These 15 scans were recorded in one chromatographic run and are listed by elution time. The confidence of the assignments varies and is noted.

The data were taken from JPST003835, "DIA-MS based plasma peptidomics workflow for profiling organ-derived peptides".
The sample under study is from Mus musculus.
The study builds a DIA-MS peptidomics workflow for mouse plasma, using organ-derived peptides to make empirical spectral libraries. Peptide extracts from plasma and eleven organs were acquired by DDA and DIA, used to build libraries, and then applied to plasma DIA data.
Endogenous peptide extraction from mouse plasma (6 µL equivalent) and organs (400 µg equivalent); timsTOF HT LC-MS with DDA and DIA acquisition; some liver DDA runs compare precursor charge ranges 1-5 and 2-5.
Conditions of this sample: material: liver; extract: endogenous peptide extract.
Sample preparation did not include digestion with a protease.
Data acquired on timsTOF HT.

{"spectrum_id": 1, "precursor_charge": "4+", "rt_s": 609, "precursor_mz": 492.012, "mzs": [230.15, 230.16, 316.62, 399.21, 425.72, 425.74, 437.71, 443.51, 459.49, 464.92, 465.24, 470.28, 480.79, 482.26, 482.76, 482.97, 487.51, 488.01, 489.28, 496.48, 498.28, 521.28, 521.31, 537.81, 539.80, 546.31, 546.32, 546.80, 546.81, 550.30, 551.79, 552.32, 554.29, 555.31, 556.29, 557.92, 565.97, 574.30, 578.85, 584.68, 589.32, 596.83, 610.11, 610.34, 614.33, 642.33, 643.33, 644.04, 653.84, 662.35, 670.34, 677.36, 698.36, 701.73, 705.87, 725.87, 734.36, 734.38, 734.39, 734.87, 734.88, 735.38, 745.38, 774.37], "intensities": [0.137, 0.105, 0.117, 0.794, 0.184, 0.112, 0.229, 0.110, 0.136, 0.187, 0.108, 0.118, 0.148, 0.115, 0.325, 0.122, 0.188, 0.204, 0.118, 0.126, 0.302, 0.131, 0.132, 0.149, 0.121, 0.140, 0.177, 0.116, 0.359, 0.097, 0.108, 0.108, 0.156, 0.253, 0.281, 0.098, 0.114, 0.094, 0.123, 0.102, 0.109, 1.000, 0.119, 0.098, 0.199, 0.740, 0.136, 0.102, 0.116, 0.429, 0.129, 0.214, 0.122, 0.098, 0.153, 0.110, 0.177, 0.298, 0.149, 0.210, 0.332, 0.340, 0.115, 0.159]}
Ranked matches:
1. RGGAGVGSMTKIYGGRQRN [90%]
Modifications: none
Molecular formula: C80H137N31O25S
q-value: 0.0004
Species: Mus musculus
Peak labels: 230.15 (int. TK), 399.21 (b5), 425.72 (y7++), 437.71 (b10++), 482.26 (y8++), 487.51 (parent-H2O++++), 498.28 (b6), 546.31 (y9++), 555.31 (b7), 556.29 (y4-NH3), 596.83 (y10++), 614.33 (a8), 642.33 (b8), 653.84 (y11-NH3++), 662.35 (y11++), 670.34 (y6-NH3), 705.87 (y12++), 725.87 (y13-NH3++), 734.38 (y13++), 734.88 (y13++ M+1), 735.38 (y13++ M+2)

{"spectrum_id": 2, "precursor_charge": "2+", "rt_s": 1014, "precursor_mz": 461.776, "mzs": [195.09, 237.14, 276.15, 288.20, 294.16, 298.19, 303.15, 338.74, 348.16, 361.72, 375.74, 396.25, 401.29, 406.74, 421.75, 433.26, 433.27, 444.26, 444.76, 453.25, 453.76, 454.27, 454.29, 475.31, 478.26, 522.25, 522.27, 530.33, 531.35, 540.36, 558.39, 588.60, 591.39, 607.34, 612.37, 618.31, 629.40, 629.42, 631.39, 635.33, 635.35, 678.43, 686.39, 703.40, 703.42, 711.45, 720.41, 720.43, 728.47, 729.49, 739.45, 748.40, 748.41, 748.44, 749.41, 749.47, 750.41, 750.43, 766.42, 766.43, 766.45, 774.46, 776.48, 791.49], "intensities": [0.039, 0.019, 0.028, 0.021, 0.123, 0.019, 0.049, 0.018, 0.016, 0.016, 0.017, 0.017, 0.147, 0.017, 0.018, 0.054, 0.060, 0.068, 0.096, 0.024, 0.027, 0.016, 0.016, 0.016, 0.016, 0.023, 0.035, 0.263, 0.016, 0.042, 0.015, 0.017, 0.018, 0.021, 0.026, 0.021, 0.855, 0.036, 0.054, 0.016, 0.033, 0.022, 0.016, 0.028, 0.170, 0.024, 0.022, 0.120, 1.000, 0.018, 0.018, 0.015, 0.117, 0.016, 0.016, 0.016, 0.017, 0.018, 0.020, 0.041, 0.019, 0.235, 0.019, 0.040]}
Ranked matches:
1. GHVVELLR [99%]
Modifications: none
Molecular formula: C41H71N13O11
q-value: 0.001
Species: Mus musculus
Peak labels: 237.14 (int. HV), 276.15 (b3-H2O), 288.20 (y2), 294.16 (b3), 401.29 (y3), 433.26 (y7++), 522.27 (b5), 530.33 (y4), 612.37 (y5-NH3), 629.40 (y5), 635.35 (b6), 711.45 (y6-NH3), 728.47 (y6), 748.44 (b7)

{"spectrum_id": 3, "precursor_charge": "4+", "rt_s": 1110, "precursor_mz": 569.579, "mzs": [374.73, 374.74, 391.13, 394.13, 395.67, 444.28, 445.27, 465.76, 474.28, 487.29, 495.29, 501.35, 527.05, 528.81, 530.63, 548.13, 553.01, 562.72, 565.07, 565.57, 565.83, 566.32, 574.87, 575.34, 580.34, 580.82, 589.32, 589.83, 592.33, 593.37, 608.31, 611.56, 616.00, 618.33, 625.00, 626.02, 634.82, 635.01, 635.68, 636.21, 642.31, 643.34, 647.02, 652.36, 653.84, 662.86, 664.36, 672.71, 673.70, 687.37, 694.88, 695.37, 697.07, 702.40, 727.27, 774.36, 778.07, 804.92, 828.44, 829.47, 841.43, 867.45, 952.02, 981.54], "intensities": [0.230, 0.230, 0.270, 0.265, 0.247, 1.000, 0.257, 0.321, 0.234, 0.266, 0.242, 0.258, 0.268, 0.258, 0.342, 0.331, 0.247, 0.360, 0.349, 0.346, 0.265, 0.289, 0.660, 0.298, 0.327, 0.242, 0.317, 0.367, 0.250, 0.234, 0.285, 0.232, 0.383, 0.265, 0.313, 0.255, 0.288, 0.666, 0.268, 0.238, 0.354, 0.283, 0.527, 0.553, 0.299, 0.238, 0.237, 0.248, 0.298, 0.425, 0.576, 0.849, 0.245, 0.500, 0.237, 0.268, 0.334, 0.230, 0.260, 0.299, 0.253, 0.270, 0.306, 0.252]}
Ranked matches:
1. GIGHRVKSINNPDMRVQILK [90%]
Modifications: none
Molecular formula: C98H171N33O27S
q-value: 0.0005
Species: Mus musculus
Peak labels: 374.73 (b7++), 444.28 (y7++), 501.35 (y4), 527.05 (y18++++), 565.07 (parent-H2O++++), 592.33 (b16+++), 635.01 (b17+++), 664.36 (y11++), 672.71 (b18+++), 694.88 (b13++), 695.37 (b13++ M+1), 702.40 (y18+++), 952.02 (b17++)

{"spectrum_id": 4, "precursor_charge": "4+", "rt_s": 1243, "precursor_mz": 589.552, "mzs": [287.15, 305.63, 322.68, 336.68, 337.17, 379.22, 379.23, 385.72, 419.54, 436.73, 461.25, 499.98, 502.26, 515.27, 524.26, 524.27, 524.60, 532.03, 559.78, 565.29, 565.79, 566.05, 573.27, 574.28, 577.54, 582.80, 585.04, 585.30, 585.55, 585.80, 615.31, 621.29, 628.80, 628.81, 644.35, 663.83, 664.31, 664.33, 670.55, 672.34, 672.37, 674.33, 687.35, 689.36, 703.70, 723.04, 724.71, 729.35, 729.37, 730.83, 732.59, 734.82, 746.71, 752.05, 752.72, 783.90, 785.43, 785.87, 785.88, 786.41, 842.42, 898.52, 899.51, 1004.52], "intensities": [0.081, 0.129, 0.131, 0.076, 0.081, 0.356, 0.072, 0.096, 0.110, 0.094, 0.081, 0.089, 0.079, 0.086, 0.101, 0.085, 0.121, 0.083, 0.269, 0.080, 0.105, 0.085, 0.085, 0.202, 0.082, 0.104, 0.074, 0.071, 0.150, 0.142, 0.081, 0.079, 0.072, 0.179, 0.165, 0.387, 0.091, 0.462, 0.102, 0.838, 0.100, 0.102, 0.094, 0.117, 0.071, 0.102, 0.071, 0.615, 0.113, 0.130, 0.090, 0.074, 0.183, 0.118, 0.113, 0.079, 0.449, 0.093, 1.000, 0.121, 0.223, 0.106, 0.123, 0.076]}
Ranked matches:
1. TSNRNVILMAHDGKEHRFMV [99%]
Modifications: none
Molecular formula: C100H163N33O29S2
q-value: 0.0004
Species: Mus musculus
Peak labels: 336.68 (b6++), 502.26 (y8++), 515.27 (b9++), 524.26 (y13+++), 559.78 (y9++), 573.27 (b5), 585.04 (parent-H2O++++), 585.30 (parent-NH3++++), 585.55 (parent-NH3++++ M+1), 585.80 (parent-NH3++++ M+2), 644.35 (a6), 663.83 (y11++), 664.33 (y11++ M+1), 672.34 (b6), 689.36 (y5), 723.04 (y18+++), 729.35 (y12++), 746.71 (b19+++), 752.05 (y19+++), 785.43 (b7), 785.88 (y13++), 842.42 (y14++), 898.52 (b8)

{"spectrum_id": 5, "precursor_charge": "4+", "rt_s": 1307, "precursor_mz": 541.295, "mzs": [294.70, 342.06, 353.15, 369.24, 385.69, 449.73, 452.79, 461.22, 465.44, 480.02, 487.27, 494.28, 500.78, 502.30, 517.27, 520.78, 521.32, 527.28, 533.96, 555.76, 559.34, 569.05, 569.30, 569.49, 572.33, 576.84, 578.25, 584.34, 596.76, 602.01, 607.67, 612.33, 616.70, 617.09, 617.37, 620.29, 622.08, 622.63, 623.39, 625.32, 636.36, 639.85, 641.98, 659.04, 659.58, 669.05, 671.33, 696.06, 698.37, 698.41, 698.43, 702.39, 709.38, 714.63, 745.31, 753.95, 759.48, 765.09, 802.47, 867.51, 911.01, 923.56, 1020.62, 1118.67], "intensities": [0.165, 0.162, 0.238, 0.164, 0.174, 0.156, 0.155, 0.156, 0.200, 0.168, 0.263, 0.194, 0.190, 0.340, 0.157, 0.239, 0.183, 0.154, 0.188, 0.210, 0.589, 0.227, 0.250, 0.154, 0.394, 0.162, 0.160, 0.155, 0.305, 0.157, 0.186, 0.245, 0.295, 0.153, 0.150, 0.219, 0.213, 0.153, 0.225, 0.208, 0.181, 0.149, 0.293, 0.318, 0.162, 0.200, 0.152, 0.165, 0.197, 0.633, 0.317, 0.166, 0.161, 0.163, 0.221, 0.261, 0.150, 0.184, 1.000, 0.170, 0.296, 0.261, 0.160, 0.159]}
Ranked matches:
1. STGPSEPGGFKPPPKPVIVDR [90%]
Modifications: none
Molecular formula: C98H156N26O29
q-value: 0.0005
Species: Mus musculus
Peak labels: 480.02 (y18++++), 487.27 (int. PGGFK), 494.28 (y19++++), 502.30 (y4), 559.34 (y10++), 584.34 (y5-NH3), 623.39 (y11++), 698.41 (y6), 753.95 (y14++), 802.47 (y15++), 923.56 (y8), 1020.62 (y9)

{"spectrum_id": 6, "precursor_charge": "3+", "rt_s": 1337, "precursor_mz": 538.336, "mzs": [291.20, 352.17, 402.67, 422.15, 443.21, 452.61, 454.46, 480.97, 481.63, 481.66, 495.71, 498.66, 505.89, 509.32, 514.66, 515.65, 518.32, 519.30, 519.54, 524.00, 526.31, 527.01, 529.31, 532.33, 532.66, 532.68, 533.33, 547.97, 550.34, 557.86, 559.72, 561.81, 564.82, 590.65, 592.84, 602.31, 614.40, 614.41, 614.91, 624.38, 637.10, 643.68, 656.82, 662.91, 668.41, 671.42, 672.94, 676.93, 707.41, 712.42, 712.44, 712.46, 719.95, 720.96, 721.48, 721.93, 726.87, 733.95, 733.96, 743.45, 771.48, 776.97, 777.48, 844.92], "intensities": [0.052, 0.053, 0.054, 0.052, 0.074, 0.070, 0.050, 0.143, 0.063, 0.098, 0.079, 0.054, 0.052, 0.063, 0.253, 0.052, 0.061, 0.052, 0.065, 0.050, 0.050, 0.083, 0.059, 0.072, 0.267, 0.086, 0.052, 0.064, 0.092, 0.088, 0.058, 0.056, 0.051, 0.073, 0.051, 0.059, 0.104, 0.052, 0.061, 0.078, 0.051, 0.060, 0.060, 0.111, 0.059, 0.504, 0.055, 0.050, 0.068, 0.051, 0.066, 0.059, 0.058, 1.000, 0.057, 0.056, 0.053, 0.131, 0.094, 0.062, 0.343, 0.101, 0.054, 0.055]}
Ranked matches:
1. ATVNLSQRTRLLLK [90%]
Modifications: none
Molecular formula: C70H129N23O20
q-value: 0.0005
Peak labels: 480.97 (y12+++), 514.66 (y13+++), 532.33 (parent-H2O+++), 557.86 (y9++), 614.40 (y10++), 662.91 (y11-NH3++), 671.42 (y11++), 712.44 (y12-NH3++), 720.96 (y12++), 733.95 (b13++), 771.48 (y13++)

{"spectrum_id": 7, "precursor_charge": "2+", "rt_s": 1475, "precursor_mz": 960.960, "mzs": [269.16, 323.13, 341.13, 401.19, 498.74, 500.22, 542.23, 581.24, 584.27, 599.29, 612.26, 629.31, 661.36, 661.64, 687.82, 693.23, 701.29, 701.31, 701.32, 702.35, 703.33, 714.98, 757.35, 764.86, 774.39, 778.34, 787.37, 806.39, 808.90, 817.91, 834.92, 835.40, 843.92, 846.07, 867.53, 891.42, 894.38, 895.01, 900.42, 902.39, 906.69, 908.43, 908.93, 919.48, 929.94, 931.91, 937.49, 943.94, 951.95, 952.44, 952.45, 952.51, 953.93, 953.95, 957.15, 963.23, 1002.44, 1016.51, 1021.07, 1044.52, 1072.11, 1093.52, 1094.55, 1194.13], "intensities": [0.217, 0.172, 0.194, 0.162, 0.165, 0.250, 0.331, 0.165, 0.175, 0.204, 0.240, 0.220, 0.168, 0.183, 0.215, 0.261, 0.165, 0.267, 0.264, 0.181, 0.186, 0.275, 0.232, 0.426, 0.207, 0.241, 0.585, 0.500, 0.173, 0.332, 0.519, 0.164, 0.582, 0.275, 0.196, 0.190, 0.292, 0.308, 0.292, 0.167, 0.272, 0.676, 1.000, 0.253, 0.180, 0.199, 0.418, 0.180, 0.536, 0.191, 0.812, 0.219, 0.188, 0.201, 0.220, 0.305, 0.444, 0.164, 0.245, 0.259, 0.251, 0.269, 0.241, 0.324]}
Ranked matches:
1. ETQAEAAAETLSKENLES [90%]
Modifications: none
Molecular formula: C78H129N21O35
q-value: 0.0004
Species: Mus musculus
Peak labels: 701.31 (b7), 787.37 (b15++), 806.39 (y7), 834.92 (b16-H2O++), 835.40 (b16-NH3++), 843.92 (b16++), 908.43 (b17++), 908.93 (b17++ M+1), 919.48 (y8), 951.95 (parent-H2O++), 952.44 (parent-NH3++), 952.45 (parent-H2O++ M+1), 1002.44 (b10)

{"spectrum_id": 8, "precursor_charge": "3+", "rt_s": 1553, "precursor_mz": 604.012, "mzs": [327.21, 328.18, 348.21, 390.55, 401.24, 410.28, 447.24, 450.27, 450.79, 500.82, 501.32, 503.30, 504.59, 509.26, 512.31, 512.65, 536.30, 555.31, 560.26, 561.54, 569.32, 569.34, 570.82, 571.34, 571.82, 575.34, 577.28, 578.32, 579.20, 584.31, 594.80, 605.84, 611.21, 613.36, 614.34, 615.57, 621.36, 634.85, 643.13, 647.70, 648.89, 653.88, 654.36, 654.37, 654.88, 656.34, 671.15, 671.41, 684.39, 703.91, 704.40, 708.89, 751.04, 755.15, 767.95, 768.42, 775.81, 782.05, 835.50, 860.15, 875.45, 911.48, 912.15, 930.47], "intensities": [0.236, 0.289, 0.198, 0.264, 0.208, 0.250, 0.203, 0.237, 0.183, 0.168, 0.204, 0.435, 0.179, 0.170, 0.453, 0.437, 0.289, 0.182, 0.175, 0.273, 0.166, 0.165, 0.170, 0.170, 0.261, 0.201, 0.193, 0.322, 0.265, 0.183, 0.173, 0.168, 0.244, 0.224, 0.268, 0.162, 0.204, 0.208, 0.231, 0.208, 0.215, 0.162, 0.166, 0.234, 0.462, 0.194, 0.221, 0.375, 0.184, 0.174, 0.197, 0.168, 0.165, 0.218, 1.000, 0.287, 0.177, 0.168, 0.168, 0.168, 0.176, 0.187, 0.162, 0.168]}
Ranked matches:
1. FQKVVAGVAAALAHKYH [90%]
Modifications: none
Molecular formula: C85H132N24O20
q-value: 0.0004
Species: Mus musculus
Peak labels: 447.24 (y3), 503.30 (b4), 512.31 (y15+++), 569.32 (y11++), 569.34 (b12-H2O++), 654.37 (y13++), 703.91 (y14++), 704.40 (y14++ M+1), 767.95 (y15++), 768.42 (y6)

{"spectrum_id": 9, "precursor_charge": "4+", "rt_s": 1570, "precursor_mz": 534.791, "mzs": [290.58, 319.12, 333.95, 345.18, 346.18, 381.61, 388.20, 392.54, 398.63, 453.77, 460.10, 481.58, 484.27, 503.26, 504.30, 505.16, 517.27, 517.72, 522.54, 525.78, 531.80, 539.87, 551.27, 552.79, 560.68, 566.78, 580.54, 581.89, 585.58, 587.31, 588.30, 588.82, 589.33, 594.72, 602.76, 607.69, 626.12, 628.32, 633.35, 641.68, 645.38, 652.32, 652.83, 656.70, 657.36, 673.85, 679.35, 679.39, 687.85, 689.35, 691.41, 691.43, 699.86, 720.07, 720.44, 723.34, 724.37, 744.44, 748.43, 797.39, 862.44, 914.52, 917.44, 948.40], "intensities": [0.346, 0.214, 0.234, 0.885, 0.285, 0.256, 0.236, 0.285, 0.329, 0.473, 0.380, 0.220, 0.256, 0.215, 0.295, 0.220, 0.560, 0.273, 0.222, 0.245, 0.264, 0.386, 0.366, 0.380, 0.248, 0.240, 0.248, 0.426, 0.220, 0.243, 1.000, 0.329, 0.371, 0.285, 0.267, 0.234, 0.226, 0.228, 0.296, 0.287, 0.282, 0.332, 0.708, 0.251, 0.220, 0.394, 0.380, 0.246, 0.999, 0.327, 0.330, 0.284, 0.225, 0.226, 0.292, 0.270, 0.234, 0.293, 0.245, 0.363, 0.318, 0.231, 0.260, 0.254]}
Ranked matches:
1. HHLGKDFTPAAQAAFQKVVA [90%]
Modifications: none
Molecular formula: C98H150N28O26
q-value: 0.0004
Peak labels: 345.18 (b9+++), 346.18 (int. FTP), 388.20 (b3), 392.54 (b11+++), 517.27 (b9++), 552.79 (b10++), 588.30 (b11++), 652.32 (b12++), 679.35 (b13-NH3++), 687.85 (b13++), 691.41 (y6)

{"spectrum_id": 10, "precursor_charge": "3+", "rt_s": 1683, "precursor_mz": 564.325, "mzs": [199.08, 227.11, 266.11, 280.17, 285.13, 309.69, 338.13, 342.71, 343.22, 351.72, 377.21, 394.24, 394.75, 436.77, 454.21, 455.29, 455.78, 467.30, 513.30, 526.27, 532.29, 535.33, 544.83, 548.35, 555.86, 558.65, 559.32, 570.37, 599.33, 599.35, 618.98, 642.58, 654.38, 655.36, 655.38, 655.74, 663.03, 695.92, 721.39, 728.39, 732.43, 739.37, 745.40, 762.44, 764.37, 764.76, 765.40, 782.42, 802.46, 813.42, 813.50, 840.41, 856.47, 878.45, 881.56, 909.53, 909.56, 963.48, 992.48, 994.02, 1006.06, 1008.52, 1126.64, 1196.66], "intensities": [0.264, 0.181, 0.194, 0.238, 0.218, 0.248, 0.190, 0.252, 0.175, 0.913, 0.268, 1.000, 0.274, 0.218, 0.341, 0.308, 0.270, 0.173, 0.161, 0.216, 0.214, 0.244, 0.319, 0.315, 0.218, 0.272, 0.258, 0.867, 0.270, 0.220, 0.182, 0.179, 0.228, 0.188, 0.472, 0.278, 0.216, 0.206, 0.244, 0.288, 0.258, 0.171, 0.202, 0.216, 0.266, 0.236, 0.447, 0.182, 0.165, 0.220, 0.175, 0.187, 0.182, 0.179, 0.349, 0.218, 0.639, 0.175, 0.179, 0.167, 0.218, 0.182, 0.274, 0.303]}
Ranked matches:
1. APNVLASEPEIPKGIR [90%]
Modifications: none
Molecular formula: C75H127N21O23
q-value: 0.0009
Species: Mus musculus
Peak labels: 266.11 (b3-NH3), 455.29 (y8++), 558.65 (parent-NH3+++), 570.37 (y5), 655.38 (y12++), 695.92 (y13-H2O++), 909.56 (y8), 1008.52 (b10), 1196.66 (y11)

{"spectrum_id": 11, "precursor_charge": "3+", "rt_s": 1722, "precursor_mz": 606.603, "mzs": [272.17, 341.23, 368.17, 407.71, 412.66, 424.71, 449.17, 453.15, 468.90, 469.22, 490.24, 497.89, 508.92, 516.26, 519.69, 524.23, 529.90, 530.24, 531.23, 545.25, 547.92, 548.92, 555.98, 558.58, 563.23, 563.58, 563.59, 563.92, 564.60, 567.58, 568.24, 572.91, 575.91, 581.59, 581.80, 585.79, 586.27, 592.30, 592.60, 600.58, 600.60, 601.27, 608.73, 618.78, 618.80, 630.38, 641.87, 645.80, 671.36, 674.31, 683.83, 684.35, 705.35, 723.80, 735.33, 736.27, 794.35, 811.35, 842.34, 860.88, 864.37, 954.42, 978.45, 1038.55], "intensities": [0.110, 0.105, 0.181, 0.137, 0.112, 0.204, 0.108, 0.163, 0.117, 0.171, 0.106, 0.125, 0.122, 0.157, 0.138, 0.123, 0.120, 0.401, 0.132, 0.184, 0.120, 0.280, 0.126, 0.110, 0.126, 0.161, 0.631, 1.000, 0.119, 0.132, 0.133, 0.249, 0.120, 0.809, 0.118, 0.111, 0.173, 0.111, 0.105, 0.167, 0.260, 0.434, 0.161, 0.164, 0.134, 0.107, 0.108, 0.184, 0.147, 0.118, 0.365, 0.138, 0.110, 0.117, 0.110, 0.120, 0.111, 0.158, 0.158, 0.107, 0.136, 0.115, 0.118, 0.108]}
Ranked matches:
1. PTGSNPSPESEGSM(ox)VPTQ [60%]
Peak labels: 600.60 (parent-H2O+++), 735.33 (y7), 864.37 (y8), 954.42 (b10)

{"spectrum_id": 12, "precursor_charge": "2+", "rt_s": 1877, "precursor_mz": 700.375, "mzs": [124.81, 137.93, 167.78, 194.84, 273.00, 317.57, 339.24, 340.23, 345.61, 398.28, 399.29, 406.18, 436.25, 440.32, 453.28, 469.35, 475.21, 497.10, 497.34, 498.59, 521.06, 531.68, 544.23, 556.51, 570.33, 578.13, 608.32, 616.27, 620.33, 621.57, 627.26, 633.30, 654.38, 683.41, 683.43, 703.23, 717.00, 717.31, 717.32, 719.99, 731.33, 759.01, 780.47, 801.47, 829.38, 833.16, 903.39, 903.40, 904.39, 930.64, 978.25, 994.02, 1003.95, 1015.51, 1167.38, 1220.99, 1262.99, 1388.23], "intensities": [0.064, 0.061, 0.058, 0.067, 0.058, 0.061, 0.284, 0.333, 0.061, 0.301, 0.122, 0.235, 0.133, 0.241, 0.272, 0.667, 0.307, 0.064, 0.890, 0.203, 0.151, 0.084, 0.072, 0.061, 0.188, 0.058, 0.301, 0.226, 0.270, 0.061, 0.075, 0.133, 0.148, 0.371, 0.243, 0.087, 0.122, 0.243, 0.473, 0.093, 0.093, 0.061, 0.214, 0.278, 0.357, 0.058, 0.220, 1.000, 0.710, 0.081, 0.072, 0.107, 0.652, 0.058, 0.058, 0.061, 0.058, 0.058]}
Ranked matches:
1. GKVLVWPVDYSH [90%]
Modifications: none
Molecular formula: C67H98N16O17
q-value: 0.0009
Species: Mus musculus
Peak labels: 398.28 (b4), 406.18 (y3), 440.32 (int. KVLV), 469.35 (a5), 497.34 (b5), 683.43 (b6), 717.32 (y6), 780.47 (b7), 903.40 (y7)

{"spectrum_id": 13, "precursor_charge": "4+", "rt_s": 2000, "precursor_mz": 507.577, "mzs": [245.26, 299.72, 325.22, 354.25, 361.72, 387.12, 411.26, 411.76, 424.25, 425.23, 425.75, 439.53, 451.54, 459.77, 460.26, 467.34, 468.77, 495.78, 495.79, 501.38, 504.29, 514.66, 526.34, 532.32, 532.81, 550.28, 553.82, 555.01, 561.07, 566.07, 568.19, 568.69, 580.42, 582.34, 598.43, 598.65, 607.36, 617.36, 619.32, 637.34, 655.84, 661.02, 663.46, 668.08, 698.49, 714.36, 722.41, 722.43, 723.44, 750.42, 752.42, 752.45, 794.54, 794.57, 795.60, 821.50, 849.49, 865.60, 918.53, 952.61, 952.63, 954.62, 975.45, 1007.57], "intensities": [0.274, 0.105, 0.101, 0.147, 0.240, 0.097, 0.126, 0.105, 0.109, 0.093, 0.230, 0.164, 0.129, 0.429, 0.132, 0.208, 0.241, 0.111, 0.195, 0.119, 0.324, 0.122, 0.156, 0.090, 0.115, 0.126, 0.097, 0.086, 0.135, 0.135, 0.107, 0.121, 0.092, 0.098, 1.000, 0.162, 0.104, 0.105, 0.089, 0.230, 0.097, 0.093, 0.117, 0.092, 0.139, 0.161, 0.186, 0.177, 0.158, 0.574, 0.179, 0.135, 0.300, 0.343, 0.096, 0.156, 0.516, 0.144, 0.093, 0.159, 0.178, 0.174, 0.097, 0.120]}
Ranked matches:
1. LIPAPRGTGIVSAPVPKKLL [90%]
Modifications: none
Molecular formula: C95H167N25O23
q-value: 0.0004
Species: Mus musculus
Peak labels: 299.72 (y5++), 501.38 (y4), 526.34 (y10++), 568.69 (y17+++), 598.43 (y5), 617.36 (b13++), 794.54 (y7), 865.60 (y8), 952.61 (y9)

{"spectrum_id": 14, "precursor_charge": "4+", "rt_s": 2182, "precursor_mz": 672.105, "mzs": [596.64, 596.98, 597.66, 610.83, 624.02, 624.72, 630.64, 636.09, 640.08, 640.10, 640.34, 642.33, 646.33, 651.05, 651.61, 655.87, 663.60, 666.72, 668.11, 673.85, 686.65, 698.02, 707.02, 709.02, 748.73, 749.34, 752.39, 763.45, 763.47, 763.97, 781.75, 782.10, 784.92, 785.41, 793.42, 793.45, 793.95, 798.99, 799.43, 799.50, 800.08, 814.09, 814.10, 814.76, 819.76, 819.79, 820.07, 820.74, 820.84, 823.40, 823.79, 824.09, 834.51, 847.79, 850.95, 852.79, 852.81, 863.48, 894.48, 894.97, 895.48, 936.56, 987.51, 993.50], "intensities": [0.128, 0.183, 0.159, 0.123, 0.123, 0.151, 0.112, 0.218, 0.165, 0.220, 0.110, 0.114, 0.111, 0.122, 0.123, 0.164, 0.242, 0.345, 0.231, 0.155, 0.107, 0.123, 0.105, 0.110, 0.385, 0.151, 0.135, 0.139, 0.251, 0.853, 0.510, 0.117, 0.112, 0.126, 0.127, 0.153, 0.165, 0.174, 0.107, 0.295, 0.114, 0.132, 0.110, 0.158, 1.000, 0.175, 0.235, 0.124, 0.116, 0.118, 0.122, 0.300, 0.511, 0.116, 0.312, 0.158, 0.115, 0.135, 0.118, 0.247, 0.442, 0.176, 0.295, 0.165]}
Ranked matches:
1. (ac)-SVNVNRSVSDQFYRYKMPRLIA [90%]
Modifications: acetylation on the N-terminus
Molecular formula: C119H189N35O34S
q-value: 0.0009
Species: Mus musculus
Peak labels: 596.64 (y14+++), 596.98 (y14+++ M+1), 655.87 (y10++), 748.73 (y18+++), 781.75 (y19+++), 784.92 (y12-NH3++), 793.45 (y12++), 793.95 (y12++ M+1), 819.76 (y20+++), 850.95 (y13++), 852.79 (y21+++), 894.48 (y14++), 987.51 (y16++), 993.50 (b16++)

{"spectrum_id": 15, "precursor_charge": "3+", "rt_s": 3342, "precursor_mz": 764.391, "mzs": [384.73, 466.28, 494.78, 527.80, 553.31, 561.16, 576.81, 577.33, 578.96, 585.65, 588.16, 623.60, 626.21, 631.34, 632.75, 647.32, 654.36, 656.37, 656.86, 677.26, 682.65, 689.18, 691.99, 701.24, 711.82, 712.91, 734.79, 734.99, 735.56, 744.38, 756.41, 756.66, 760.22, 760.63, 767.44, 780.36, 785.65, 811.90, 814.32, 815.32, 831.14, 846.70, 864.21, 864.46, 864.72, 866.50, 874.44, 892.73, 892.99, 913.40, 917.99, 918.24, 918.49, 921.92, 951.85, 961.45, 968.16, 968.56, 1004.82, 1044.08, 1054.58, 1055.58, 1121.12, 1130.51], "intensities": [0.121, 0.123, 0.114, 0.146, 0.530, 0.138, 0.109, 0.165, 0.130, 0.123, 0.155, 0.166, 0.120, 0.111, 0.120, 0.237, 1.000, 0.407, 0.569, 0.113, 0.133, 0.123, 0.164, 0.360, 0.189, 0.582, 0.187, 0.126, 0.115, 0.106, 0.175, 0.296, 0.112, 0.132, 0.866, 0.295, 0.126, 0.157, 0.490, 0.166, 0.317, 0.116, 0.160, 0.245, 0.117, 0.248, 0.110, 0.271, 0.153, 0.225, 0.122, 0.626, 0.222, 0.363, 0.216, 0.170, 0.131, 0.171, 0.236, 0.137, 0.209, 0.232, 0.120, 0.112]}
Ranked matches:
1. LGERPTAKSHRACYRAM(ox)TNL [60%]
Peak labels: 553.31 (b5), 654.36 (b6)